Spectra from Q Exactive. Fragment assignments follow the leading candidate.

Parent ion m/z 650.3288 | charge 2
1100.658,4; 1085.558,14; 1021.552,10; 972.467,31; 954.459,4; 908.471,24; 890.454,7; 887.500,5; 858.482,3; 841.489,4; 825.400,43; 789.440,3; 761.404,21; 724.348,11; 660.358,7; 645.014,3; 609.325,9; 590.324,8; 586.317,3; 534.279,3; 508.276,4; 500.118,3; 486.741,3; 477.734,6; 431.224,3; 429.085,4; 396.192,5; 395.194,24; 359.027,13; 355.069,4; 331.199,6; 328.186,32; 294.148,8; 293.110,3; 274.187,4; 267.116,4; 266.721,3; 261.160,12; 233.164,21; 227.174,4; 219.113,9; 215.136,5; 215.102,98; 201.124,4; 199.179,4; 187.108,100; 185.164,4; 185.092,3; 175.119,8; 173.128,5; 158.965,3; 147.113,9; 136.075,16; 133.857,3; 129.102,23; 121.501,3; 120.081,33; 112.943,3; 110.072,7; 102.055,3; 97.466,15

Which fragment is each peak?
y1 147.113
y2 294.148
y3 395.194
y4 508.276
y5 609.325
y6 724.348
y7 825.400
y8 972.467
y8 2+ 486.741
y9 1085.558
b2 215.102
b3 328.186
y1-H2O 129.102
y3-CH4SO 331.199
y6-CH4SO 660.358
y7-CH4SO 761.404
y8-CH4SO 908.471
y8-H2O 954.459
y8-H2O 2+ 477.734
y9-CH4SO 1021.552
y9-H2O 2+ 534.279
a2 187.108
TI internal 215.136
LF-CO internal 233.164
LF internal 261.160
imm F 120.081
y3 M+1 396.192

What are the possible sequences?
#1 DVLFTDTITM[+15.9949]K [99%]

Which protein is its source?
Rapamycin-insensitive companion of mTOR (RICTOR, Q6R327), residues 1357 to 1367.